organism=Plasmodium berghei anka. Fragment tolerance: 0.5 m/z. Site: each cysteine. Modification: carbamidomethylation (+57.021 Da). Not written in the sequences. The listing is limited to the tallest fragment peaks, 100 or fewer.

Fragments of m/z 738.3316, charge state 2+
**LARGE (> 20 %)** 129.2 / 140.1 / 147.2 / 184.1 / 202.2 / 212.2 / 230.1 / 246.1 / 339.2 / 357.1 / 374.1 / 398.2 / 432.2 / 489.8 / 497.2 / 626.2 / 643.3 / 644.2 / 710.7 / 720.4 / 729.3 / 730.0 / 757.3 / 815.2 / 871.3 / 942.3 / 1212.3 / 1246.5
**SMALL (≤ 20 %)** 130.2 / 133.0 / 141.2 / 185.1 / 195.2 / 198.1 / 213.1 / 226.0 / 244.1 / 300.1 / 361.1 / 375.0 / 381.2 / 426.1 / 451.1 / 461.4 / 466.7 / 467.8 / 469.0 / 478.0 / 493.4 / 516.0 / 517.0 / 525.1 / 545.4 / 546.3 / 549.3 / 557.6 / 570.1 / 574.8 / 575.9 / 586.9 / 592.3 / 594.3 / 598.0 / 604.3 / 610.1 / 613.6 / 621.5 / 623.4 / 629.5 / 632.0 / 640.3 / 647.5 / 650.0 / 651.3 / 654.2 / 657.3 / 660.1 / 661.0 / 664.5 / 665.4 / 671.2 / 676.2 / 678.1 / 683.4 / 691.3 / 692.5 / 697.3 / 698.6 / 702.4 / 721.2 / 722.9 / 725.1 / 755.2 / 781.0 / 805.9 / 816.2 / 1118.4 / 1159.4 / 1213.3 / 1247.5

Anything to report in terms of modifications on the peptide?
The answer is no.

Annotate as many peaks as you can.
y1 = 147.2; y2 = 246.1; y3 = 361.1; y4 = 432.2; y5 = 546.3; y6 = 643.3; y7 = 757.3; y8 = 871.3; y9 = 942.3; y11 = 1159.4; y12 = 1246.5; b2 = 230.1; b4 = 374.1; y1-H2O = 129.2; b3-NH3 = 300.1; b4-NH3 = 357.1; b5-H2O = 516.0; b5-NH3 = 517.0; p-H2O^2 = 729.3; b4 13C = 375.0; y6 13C = 644.2; y12 13C = 1247.5

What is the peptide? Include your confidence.
QTSGCANNPNADVK, very high, 99%

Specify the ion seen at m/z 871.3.
m/z 871.3: y8, the last 8 residues (NNPNADVK), charge 1+.

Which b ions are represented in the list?
b2 and b4.